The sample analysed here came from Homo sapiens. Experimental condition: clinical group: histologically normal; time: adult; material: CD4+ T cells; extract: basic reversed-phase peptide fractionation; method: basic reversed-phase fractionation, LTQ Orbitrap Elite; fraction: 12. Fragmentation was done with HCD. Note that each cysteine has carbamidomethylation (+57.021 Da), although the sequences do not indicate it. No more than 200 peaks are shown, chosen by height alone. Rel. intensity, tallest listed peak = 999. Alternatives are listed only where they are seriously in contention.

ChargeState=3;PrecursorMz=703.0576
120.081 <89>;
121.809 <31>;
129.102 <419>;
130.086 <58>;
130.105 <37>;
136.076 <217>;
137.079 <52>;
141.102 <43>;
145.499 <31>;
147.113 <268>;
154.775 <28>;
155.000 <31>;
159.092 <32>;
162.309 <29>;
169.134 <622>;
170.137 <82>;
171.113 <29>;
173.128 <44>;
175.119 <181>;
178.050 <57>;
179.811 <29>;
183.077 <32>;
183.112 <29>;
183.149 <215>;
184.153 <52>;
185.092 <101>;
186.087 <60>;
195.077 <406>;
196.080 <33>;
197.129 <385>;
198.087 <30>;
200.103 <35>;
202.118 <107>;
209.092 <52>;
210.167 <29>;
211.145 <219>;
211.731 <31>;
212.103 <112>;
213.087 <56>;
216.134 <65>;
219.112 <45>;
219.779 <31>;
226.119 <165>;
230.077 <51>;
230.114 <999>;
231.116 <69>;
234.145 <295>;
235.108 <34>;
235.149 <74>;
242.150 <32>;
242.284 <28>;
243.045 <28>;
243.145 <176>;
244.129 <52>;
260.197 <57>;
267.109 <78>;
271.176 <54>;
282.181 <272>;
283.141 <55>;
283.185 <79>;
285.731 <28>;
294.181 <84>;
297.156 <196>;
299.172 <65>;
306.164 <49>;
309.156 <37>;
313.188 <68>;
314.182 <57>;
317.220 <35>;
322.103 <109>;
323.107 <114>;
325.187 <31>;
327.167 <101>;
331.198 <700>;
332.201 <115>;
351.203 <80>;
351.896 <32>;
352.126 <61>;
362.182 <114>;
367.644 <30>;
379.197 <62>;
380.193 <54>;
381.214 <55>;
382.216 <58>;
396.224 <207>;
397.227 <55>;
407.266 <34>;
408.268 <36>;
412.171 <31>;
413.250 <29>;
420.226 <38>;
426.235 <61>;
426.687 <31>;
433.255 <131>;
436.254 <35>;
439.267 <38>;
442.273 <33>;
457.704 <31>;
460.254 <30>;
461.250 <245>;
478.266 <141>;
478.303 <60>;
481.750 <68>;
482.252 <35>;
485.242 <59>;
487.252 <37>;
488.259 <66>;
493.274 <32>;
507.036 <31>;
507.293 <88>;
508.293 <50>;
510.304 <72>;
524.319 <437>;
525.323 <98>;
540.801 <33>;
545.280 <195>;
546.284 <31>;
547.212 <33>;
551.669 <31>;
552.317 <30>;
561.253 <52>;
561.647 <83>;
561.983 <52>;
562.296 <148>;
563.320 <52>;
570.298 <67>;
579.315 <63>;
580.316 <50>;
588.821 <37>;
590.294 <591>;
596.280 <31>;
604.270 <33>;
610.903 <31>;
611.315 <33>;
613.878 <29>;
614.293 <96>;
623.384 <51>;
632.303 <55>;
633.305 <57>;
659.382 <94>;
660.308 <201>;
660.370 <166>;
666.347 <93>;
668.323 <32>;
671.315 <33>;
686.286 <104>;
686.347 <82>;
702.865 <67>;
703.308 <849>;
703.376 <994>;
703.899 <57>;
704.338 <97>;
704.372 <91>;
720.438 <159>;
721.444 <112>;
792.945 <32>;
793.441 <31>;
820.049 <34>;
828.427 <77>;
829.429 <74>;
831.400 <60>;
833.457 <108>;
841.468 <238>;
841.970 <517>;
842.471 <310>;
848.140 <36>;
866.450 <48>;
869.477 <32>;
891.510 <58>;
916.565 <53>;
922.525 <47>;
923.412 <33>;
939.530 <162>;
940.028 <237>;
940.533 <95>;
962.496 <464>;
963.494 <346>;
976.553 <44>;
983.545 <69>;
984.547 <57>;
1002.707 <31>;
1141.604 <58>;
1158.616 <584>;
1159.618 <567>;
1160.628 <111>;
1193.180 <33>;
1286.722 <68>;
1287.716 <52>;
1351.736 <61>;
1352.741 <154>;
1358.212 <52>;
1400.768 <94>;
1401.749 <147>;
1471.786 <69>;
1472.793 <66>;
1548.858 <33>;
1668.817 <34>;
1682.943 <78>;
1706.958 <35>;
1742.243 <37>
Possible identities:
* TQPVPLANKPVPAQSTFPSK (99%)
PTMs: none | Molecular formula: C96H155N25O28 | Theoretical neutral mass: 2106.1473 Da | Precursor error: +1.7 ppm | Source protein: YLP motif-containing protein 1 (YLPM1, P49750)
Peak assignments:
Imm-F 120.08
y(1)-H2O 129.10
y(1)-NH3 130.09
y(1)-H2O isotope 130.11
y(1) 147.11
a(2) 202.12
b(2)-H2O 212.10
b(2)-NH3 213.09
y(2)-H2O 216.13
b(2) 230.11
b(2) isotope 231.12
y(2) 234.15
y(2) isotope 235.15
int(PLA) 282.18
int(PLA) isotope 283.19
int(PVP) 294.18
int(PAQ) 297.16
a(3) 299.17
b(3)-H2O 309.16
y(3)-H2O 313.19
int(ANK) 314.18
int(QPV) 325.19
b(3) 327.17
y(3) 331.20
y(3) isotope 332.20
int(PLAN) 396.22
int(PLAN) isotope 397.23
int(PVPL) 407.27
b(4) 426.24
int(NKPV) 439.27
y(4)-H2O 460.25
y(4) 478.27
int(PVPLA) 478.30
y(9) 2+ 481.75
y(9) 2+ isotope 482.25
int(PVPAQ) 493.27
int(PLANK) 524.32
int(PLANK) isotope 525.32
y(5) 579.32
int(PAQSTF) 632.30
y(6) 666.35
y(15) 2+ 792.95
y(15) 2+ isotope 793.44
y(16) 2+ 841.47
y(18) 2+ 939.53
y(18) 2+ isotope 940.03
y(18) 2+ 2nd isotope 940.53
y(9) 962.50
y(9) isotope 963.49
y(11) 1158.62
y(11) isotope 1159.62
y(11) 2nd isotope 1160.63
y(12) 1286.72
y(12) isotope 1287.72
y(14) 1471.79
y(14) isotope 1472.79